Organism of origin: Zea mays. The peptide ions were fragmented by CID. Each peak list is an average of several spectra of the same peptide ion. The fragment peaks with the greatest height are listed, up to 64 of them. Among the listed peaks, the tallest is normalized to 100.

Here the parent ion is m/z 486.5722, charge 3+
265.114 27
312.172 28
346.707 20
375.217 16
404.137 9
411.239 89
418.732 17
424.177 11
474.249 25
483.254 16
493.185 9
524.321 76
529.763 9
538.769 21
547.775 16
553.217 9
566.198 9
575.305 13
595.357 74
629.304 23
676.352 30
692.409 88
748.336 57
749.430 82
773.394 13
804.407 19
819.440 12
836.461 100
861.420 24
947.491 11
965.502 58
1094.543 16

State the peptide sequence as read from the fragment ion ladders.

Given a precursor m/z of 486.5722 and a charge of 3+, the neutral mass equals 1456.695 Da.

y series, reading in from the C-terminus, initial value water plus a proton (19.018):
y2 312.172: +293.154 = a gap, perhaps H + R
y3 411.239: +99.067 = V
y4 524.321: +113.082 = L/I
y5 595.357: +71.036 = A
y6 692.409: +97.052 = P
y7 749.430: +57.021 = G
y8 836.461: +87.031 = S
y9 965.502: +129.041 = E
y10 1094.543: +129.041 = E
MH+ minus the last y ion: 363.16 = an unread stretch

From these steps alone: <363.16>EESGPALV<293.154>. Read L as L or I.

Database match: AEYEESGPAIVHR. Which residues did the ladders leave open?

363.16 = AEY (calculated 363.143)
293.154 = HR (calculated 293.160)
Total: 1456.695 Da calculated, 1456.695 Da from the precursor.

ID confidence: very strong, 99%
Peak assignments: 312.172: y2; 411.239: y3; 524.321: y4; 595.357: y5; 692.409: y6; 346.707: y6^2+; 749.430: y7; 375.217: y7^2+; 836.461: y8; 418.732: y8^2+; 965.502: y9; 483.254: y9^2+; 1094.543: y10; 547.775: y10^2+; 629.304: y11^2+; 493.185: b4; 819.440: y8-17; 947.491: y9-18; 474.249: y9-18^2+; 538.769: y10-18^2+